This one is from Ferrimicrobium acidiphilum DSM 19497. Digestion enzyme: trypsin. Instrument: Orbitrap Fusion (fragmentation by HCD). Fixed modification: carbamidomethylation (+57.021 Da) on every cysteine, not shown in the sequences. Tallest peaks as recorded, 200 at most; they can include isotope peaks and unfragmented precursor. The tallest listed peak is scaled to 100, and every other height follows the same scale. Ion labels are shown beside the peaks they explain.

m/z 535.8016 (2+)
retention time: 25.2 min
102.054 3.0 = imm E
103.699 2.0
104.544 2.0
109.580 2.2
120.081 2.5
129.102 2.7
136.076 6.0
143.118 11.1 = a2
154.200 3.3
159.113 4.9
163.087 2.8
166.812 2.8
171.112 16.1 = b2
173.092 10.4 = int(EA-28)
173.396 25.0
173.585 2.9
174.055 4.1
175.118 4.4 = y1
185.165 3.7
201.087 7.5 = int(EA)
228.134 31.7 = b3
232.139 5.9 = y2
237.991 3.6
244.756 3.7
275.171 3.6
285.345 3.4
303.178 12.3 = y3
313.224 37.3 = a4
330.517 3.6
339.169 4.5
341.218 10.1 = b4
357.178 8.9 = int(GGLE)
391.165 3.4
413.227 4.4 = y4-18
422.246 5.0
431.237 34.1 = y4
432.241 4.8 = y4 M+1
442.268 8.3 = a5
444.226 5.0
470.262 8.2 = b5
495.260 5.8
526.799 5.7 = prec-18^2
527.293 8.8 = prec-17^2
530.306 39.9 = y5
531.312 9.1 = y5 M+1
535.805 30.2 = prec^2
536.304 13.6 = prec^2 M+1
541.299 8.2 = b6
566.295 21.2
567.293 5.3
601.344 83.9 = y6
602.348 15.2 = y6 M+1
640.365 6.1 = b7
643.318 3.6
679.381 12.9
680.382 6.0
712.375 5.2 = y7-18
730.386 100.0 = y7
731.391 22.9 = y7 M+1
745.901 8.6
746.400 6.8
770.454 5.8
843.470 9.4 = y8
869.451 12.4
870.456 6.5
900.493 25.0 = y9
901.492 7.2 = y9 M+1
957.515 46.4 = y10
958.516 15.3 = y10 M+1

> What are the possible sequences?
LGGLEAVQAGR 99%

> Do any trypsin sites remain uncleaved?
Missed sites: 0.

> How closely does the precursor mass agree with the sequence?
The expected m/z is 535.8013, making the error +0.6 ppm.

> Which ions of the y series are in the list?
y1, y2, y3, y4, y5, y6, y7, y8, y9 and y10.